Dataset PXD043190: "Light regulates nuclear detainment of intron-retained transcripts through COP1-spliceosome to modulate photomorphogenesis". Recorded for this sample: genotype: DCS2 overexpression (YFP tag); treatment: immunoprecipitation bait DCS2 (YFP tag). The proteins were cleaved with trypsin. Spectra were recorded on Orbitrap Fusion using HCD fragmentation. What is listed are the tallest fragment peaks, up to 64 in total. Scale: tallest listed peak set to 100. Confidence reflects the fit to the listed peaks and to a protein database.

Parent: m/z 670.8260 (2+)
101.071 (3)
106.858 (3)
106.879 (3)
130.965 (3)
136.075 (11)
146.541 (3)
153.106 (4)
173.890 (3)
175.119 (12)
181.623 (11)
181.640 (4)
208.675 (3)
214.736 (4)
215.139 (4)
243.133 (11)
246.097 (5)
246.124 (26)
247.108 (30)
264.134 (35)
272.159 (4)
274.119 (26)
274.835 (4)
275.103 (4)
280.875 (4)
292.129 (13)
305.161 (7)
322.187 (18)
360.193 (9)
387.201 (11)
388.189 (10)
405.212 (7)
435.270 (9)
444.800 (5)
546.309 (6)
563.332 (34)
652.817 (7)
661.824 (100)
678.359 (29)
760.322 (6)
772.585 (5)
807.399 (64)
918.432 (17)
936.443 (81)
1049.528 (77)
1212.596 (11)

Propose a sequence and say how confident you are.
QYLEEDQIFR
ID confidence: high, 99%

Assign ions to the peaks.
101.071 (a1), 136.075 (immonium Y), 175.119 (y1), 215.139 (LE-CO internal), 243.133 (LE internal), 264.134 (a2), 274.119 (b2-H2O), 275.103 (b2-NH3), 292.129 (b2), 305.161 (y2-NH3), 322.187 (y2), 387.201 (b3-H2O), 388.189 (b3-NH3), 405.212 (b3), 435.270 (y3), 546.309 (y4-NH3), 563.332 (y4), 661.824 (precursor-H2O^2+), 678.359 (y5), 760.322 (b6-H2O), 807.399 (y6), 918.432 (y7-H2O), 936.443 (y7), 1049.528 (y8), 1212.596 (y9)

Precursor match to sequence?
theoretical_mz=670.8277; error=-2.5 ppm.

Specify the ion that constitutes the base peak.
m/z 661.824 is due to precursor-H2O^2+, that is, the whole peptide after loss of water.

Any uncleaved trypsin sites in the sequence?
No missed cleavages.